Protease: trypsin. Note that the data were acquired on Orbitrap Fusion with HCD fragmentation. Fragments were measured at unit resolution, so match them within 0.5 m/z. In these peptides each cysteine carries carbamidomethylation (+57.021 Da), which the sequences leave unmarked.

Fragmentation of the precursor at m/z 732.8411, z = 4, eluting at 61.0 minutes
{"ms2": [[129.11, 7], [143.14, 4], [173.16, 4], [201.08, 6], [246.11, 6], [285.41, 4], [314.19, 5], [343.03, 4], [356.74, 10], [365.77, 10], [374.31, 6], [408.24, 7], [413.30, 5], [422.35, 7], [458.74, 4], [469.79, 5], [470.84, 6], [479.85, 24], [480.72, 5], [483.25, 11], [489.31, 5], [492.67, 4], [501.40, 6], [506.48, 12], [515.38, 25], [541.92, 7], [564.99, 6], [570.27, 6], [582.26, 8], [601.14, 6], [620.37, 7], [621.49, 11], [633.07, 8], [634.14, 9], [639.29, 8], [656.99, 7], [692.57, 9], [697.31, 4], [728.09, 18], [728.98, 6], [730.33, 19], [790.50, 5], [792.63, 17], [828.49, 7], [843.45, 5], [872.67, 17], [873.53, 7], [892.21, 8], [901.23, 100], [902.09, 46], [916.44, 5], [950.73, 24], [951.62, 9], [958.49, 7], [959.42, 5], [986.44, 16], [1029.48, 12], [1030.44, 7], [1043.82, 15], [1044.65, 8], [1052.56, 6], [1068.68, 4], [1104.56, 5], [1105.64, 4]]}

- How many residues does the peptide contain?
  The peptide has 29 residues.

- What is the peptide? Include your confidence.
  GRGPDSCIDAVGCEAAAHGAADAVMDKVK, probability 0.99

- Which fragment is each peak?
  [(129.11, "y1-H2O+"), (246.11, "y2+"), (365.77, "b7++"), (374.31, "y3+"), (422.35, "b8++"), (479.85, "b9++ or y15-H2O+++"), (483.25, "b5+"), (489.31, "y4+"), (515.38, "b10++"), (570.27, "b6+"), (620.37, "y5+"), (621.49, "y12++"), (634.14, "y19+++"), (692.57, "y14++"), (728.09, "y15++"), (730.33, "b7+"), (790.50, "y7+"), (792.63, "y16++"), (843.45, "b8+"), (872.67, "y17++"), (901.23, "y18++"), (950.73, "y19++"), (986.44, "y20++"), (1029.48, "b10+"), (1030.44, "b10+ 13C"), (1043.82, "y21++"), (1104.56, "y11+")]

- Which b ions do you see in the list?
  b5, b6, b7, b8 and b10.

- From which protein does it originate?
  Glutathione-dependent formaldehyde dehydrogenase (HKX05_19815, A0A7Y7QYK4, Sphingomonas sanguinis), residues 251 to 279.

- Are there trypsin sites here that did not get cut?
  Count: 2. Location: after R2 and K27.